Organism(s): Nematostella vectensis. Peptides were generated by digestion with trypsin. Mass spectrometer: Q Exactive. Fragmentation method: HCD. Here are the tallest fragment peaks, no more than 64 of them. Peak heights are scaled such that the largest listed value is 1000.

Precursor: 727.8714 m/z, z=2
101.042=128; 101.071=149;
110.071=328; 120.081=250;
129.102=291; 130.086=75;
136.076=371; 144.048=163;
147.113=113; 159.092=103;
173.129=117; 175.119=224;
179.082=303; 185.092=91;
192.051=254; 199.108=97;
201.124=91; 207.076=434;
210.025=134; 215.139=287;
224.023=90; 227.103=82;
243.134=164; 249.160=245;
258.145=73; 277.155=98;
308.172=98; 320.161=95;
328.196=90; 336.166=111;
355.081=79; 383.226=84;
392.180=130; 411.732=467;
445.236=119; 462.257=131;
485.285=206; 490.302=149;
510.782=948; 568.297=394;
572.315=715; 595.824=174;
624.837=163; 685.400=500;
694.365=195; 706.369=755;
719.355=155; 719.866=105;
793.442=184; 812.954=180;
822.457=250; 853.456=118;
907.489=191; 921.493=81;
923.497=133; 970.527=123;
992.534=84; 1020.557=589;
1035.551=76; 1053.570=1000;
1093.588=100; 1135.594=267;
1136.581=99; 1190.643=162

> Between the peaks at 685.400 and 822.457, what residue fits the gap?
The separation is 137.057, consistent with histidine (H) at residue mass 137.059.

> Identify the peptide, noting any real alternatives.
[Carbamyl]-YIDPTHISPNVR
Match probability: 0.90

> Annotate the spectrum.
  510.78 y9(2+)
  572.32 y5
  1020.56 y9
  685.40 y6
  411.73 y7(2+)
  207.08 b1
  568.30 y10(2+)
  136.08 immonium Y
  110.07 immonium H
  179.08 a1
  1135.59 y10
  822.46 y7
  175.12 y1
  485.29 y4
  624.84 y11(2+)
  719.36 precursor-NH3(2+)
  462.26 y8(2+)
  173.13 int. IS-CO
  336.17 int. PTH
  199.11 int. PT
  320.16 b2
  185.09 int. SP
  201.12 int. IS

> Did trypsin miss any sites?
It has none.

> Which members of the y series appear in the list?
y1, y4, y5, y6, y7, y8, y9, y10 and y11.

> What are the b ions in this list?
b1 and b2.

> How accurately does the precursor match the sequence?
The m/z should be 727.8730 in theory, so the error is -2.2 ppm.